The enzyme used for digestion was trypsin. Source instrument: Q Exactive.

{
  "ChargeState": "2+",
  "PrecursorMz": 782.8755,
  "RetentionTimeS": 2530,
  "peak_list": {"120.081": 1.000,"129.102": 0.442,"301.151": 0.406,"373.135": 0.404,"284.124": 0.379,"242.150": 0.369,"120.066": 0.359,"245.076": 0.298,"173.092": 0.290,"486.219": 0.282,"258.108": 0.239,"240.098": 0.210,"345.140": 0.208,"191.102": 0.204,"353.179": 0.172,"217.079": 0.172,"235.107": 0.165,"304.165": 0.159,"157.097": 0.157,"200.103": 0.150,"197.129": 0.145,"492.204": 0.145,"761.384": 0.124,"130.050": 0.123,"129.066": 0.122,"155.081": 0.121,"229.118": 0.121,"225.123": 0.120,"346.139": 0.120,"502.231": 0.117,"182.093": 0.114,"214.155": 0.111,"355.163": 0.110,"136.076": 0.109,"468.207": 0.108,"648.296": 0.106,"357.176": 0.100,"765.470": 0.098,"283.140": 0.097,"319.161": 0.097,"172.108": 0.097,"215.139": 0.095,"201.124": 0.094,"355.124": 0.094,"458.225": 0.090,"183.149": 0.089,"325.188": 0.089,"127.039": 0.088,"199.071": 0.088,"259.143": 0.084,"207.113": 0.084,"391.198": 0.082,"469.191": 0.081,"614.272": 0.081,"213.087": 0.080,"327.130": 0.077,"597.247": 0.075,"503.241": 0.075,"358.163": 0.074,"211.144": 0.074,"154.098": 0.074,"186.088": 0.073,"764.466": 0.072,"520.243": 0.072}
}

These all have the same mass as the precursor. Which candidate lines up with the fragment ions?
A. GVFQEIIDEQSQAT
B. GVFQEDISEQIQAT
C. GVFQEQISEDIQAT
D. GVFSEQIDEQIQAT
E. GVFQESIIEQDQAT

The answer is D, GVFSEQIDEQIQAT. In terms of matched b and y ions, the counts are 5 for A, 5 for B, 5 for C, 9 for D and 7 for E.

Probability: 99%
Matched peaks: 120.081: imm(F); 129.102: a2; 301.151: y3-H2O; 373.135: int(DEQ); 120.066: y1; 173.092: y2-H2O; 486.219: int(EQID); 345.140: int(SEQ); 191.102: y2; 304.165: b3; 157.097: b2; 761.384: b7; 502.231: b5-H2O; 648.296: b6; 357.176: int(QID); 319.161: y3; 355.124: int(DEQ-H2O); 458.225: int(SEQI); 391.198: b4; 327.130: int(SEQ-H2O); 358.163: int(IDE); 520.243: b5